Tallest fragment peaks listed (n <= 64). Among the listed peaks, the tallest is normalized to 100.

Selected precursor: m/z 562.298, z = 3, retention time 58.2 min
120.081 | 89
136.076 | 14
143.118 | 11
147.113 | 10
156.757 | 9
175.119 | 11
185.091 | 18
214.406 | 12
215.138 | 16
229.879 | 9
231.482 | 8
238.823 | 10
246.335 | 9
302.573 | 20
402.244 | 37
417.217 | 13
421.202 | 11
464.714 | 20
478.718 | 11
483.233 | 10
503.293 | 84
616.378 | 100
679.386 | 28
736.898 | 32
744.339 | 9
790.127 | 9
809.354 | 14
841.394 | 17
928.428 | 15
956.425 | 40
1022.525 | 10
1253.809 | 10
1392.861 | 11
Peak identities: 175.119 [y1 +R], 402.244 [y4 +GIG], 503.293 [y5 +T], 616.378 [y6 +L], 679.386 [y12++], 736.898 [y13++ +D], 809.354 [b7], 956.425 [b8 +F], 478.718 [b8++], 185.091 [a2], 928.428 [a8], 215.138 [internal LT], 483.233 [internal PDNR], 120.081 [imm F]
Hits:
  DPDNRPNFILTGIGR (prob. 0.99)
Modified residues: none; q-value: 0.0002; Protein match: Carrier domain-containing protein (ASPBRDRAFT_145702, A0A1L9UYG6); Neutral mass: 1683.872 Da

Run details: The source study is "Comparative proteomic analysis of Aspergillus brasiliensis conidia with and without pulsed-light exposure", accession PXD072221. Sample from Aspergillus brasiliensis CBS 101740. Peptides were generated by digestion with trypsin. Instrument for these spectra: Q Exactive HF.